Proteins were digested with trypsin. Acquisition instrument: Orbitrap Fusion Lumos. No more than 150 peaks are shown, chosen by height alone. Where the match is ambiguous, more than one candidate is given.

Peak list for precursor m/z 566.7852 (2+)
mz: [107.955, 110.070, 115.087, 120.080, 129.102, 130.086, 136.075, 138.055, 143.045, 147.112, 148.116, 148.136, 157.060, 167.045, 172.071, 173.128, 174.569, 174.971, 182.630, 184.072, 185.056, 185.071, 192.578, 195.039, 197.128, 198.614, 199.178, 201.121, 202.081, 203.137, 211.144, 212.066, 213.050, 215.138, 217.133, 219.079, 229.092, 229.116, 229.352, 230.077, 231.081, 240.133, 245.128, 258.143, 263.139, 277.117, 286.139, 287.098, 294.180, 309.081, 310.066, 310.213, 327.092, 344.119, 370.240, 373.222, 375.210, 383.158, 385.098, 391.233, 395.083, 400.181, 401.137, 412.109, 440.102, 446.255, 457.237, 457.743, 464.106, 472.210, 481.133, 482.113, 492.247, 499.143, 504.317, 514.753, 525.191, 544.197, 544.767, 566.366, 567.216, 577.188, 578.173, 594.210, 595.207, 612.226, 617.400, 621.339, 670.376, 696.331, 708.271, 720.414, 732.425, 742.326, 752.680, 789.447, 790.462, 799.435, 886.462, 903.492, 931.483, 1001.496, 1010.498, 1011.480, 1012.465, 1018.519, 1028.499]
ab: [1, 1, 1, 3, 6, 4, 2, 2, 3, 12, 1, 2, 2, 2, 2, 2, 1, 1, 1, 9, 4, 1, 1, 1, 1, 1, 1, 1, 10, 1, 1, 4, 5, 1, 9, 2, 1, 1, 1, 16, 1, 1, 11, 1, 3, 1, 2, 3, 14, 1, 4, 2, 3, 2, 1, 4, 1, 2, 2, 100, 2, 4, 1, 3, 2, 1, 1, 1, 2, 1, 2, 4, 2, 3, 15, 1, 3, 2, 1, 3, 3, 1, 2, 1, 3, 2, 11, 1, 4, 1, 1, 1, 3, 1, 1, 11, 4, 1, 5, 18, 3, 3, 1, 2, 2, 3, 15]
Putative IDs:
#1 NDNGDLLPFK: confident, 99%
Error: -0.2 ppm
Observed mass: 1131.556 Da
Order taken from the database: none
Fragment matches:
| m/z | ion |
|---|---|
| 120.080 | F immonium |
| 129.102 | y1-H2O |
| 130.086 | y1-NH3 |
| 147.112 | y1 |
| 148.116 | y1 isotope |
| 172.071 | internal NG |
| 201.121 | internal DL-CO |
| 202.081 | a2 |
| 211.144 | internal LP |
| 212.066 | b2-H2O |
| 213.050 | b2-NH3 |
| 217.133 | internal PF-CO |
| 229.116 | internal DL |
| 230.077 | b2 |
| 231.081 | b2 isotope |
| 245.128 | internal PF |
| 286.139 | internal GDL |
| 287.098 | internal DNG |
| 294.180 | y2 |
| 327.092 | b3-NH3 |
| 344.119 | b3 |
| 373.222 | y3-H2O |
| 391.233 | y3 |
| 400.181 | internal NGDL |
| 401.137 | b4 |
| 499.143 | b5-NH3 |
| 504.317 | y4 |
| 612.226 | b6-NH3 |
| 617.400 | y5 |
| 732.425 | y6 |
| 789.447 | y7 |
| 886.462 | y8-NH3 |
| 903.492 | y8 |
| 1001.496 | y9-NH3 |
| 1018.519 | y9 |